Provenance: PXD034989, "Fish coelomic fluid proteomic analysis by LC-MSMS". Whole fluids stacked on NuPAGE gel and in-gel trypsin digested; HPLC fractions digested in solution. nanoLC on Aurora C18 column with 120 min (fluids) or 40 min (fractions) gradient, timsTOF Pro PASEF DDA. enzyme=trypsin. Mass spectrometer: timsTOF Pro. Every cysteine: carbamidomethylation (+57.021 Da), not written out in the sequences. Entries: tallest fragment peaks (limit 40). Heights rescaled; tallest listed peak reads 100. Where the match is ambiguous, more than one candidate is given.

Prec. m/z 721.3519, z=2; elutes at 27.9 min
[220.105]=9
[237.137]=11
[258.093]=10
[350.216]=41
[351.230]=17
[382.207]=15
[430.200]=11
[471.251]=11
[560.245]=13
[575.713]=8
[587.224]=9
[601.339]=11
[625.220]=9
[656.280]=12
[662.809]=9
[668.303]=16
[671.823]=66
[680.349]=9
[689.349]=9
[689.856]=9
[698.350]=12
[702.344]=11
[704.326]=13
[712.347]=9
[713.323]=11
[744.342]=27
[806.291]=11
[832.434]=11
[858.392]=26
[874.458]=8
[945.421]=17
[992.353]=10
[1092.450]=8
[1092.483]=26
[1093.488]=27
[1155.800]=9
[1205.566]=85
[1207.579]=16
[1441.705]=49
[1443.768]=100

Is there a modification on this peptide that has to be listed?
None to report.

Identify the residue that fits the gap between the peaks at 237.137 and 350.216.
The distance between the peaks is 113.079, which fits the residue mass of leucine or isoleucine (L/I), 113.084.

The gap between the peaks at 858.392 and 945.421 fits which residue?
A residue mass of 87.032, that of serine (S), matches the observed gap of 87.029.

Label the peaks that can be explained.
| m/z | ion |
|---|---|
| 237.137 | b2 |
| 350.216 | b3 |
| 662.809 | y11-H2O++ |
| 671.823 | y11++ |
| 680.349 | b6-H2O |
| 698.350 | b6 |
| 712.347 | parent-H2O++ |
| 744.342 | y6 |
| 858.392 | y7 |
| 945.421 | y8 |
| 1092.483 | y9 |
| 1093.488 | y9 13C |
| 1205.566 | y10 |

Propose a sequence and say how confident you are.
VHLFSNPCSQPR
Conf.: 0.99

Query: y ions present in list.
y6, y7, y8, y9, y10 and y11.